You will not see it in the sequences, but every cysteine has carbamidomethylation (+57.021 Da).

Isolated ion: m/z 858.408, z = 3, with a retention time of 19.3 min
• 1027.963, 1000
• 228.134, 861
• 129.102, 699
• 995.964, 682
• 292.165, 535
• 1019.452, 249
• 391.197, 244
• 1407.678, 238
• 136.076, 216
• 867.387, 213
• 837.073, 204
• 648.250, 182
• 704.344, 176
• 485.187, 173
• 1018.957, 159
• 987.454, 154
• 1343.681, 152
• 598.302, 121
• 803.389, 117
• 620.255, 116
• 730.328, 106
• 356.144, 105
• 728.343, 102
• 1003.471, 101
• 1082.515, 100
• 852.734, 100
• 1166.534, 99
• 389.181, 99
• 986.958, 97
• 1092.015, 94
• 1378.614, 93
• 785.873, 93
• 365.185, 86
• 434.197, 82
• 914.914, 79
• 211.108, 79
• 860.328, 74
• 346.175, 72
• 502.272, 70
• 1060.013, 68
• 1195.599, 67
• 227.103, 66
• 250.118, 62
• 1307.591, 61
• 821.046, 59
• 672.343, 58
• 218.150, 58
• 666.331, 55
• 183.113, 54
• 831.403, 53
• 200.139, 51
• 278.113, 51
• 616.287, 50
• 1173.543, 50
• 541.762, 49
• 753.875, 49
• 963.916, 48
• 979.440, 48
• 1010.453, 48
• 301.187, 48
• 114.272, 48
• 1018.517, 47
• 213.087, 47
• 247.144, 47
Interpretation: LNYKPEEEYPDLSKHNNHM[+15.9949]AK
Estimated probability: 99%
Close rivals: none
Mods: oxidation on M19
Monoisotopic mass: 2572.2016 Da
Neutral mass: 2572.202 Da
Fragment annotation: y1-H2O at 129.10 | imm. Y at 136.08 | a2 at 200.14 | b2-NH3 at 211.11 | internal PD at 213.09 | y2 at 218.15 | internal PE at 227.10 | b2 at 228.13 | internal NY-CO at 250.12 | internal NY at 278.11 | internal YK at 292.17 | y3-CH4SO at 301.19 | internal PEE at 356.14 | y3 at 365.19 | b3 at 391.20 | y7++ at 434.20 | internal PEEE at 485.19 | y9++ at 541.76 | y10++ at 598.30 | y5 at 616.29 | internal PEEEY at 648.25 | y6-CH4SO at 666.33 | y12-CH4SO++ at 672.34 | y12++ at 704.34 | y18+++ at 728.34 | y6 at 730.33 | y13-CH4SO++ at 753.88 | y13++ at 785.87 | y7-CH4SO at 803.39 | precursor-CH4SO+++ at 837.07 | precursor-NH3+++ at 852.73 | y7 at 867.39 | y15++ at 914.91 | y16++ at 979.44 | y17-CH4SO++ at 995.96 | b8 at 1003.47 | y9-CH4SO at 1018.52 | y17-H2O++ at 1018.96 | y17-NH3++ at 1019.45 | y17++ at 1027.96 | y18-CH4SO++ at 1060.01 | y9 at 1082.52 | y18++ at 1092.02 | b9 at 1166.53 | y19++ at 1173.54 | y10 at 1195.60 | y12-CH4SO at 1343.68 | b11 at 1378.61 | y12 at 1407.68

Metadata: Organism: Homo sapiens. Conditions of this sample: material: right atrium biopsy; clinical group: mitral valve regurgitation; fraction: 5. Proteins were cut into peptides with trypsin. How were the spectra acquired? On Q Exactive, using HCD.